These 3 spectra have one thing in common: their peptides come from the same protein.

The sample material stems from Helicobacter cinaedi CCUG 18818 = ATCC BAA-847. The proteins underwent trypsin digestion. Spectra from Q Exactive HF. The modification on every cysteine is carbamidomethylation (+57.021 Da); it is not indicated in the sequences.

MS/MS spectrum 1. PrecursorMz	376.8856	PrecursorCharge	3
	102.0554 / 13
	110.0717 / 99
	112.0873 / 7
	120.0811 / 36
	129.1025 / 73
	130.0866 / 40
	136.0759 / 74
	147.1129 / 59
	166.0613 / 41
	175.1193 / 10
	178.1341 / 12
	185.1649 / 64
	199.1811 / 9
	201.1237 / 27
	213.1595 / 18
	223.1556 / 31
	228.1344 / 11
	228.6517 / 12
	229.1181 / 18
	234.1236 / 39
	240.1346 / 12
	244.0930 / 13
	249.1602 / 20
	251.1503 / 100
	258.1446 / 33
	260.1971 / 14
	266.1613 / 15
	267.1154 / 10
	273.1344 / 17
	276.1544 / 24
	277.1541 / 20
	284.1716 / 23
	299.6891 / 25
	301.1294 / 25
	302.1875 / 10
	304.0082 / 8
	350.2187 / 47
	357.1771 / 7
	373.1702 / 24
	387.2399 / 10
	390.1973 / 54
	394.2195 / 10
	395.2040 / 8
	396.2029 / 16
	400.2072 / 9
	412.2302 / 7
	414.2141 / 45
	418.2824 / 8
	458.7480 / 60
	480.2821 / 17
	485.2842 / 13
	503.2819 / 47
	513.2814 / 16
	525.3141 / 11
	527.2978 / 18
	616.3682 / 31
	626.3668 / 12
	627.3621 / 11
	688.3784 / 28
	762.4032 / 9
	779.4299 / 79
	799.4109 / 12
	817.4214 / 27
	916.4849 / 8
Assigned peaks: Imm-E 102.0554; Imm-H 110.0717; y1-H2O 129.1025; y1-NH3 130.0866; Imm-Y 136.0759; y1 147.1129; a2 185.1649; b2 213.1595; int. LH-CO 223.1556; int. LN 228.1344; int. NE 244.0930; int. YL-CO 249.1602; int. LH 251.1503; y2-H2O 258.1446; int. HY-CO 273.1344; y2 276.1544; int. YL 277.1541; int. HY 301.1294; b3 350.2187; int. LNE 357.1771; y3-NH3 373.1702; y3 390.1973; int. LHY 414.2141; y7(2+) 458.7480; a4 485.2842; y4 503.2819; b4 513.2814; int. LHYL 527.2978; y5 616.3682; b5 626.3668; y6-NH3 762.4032; y6 779.4299; y7 916.4849
Top candidate: VLHYLLNEK - very strong

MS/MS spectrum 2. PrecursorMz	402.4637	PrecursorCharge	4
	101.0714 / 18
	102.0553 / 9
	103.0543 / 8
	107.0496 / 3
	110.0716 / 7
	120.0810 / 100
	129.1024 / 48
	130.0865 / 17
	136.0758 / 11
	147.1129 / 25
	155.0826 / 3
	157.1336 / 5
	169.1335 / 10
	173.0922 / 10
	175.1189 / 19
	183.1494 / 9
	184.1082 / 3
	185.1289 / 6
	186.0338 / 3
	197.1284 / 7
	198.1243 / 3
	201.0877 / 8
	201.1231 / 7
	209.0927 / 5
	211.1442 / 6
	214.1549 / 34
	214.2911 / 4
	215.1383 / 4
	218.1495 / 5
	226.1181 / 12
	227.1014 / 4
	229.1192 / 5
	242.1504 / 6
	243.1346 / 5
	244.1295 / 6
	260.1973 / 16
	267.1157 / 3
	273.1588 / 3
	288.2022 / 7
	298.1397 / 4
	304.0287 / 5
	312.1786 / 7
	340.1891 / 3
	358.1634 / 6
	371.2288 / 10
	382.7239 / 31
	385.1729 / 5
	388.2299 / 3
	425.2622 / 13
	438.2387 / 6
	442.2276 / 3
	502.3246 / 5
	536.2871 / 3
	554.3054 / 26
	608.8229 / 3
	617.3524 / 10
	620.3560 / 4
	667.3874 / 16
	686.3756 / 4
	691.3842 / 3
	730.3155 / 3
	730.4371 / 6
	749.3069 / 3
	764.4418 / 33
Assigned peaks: Imm-E 102.0553; Imm-F 120.0810; y1-H2O 129.1024; y1-NH3 130.0865; y1 147.1129; y2 260.1973; int. DLE 358.1634; y3-H2O 371.2288; y4 502.3246; precursor(3+) 536.2871; y10(2+) 608.8229; y5 617.3524; y6 730.4371; b6 749.3069
Top candidate: FDKNEDKIDLEIK - very strong

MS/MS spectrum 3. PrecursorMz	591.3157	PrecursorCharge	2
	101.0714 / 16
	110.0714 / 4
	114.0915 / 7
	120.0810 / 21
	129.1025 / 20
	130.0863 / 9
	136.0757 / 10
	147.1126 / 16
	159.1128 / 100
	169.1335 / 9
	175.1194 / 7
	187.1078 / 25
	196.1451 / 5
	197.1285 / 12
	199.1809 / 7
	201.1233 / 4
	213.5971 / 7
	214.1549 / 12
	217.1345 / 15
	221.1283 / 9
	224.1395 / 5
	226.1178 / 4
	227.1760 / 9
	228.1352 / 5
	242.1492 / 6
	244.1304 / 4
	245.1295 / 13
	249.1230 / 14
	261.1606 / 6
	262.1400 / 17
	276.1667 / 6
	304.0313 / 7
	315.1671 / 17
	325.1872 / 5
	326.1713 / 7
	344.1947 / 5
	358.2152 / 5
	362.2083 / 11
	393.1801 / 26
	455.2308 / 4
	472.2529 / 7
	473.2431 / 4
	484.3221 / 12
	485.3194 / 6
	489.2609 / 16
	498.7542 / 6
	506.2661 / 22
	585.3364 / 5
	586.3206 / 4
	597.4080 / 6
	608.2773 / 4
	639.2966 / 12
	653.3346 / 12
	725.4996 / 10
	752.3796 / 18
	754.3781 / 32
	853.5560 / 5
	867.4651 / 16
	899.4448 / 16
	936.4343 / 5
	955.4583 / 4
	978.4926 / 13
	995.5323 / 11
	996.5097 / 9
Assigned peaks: Imm-Q 101.0714; Imm-F 120.0810; y1-H2O 129.1025; y1-NH3 130.0863; y1 147.1126; a2 159.1128; b2 187.1078; int. QI-CO 214.1549; int. TF-CO 221.1283; int. VQ 228.1352; int. QI 242.1492; y2-H2O 244.1304; int. TF 249.1230; int. FI 261.1606; y2 262.1400; b3 315.1671; int. ITF-H2O 344.1947; int. ITF 362.2083; y3 393.1801; y8-H2O(2+) 489.2609; y4 506.2661; y5 653.3346; y6 754.3781; y7 867.4651; y8-NH3 978.4926; y8 995.5323
Top candidate: SVQITFIMDK - very strong

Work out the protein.
Trigger factor (tig, A0AAI8ML35).

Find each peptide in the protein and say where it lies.
FDKNEDKIDLEIK (98-110), SVQITFIMDK (356-365), VLHYLLNEK (419-427).

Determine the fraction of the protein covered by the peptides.
In residues: 32 of 460, or 7%.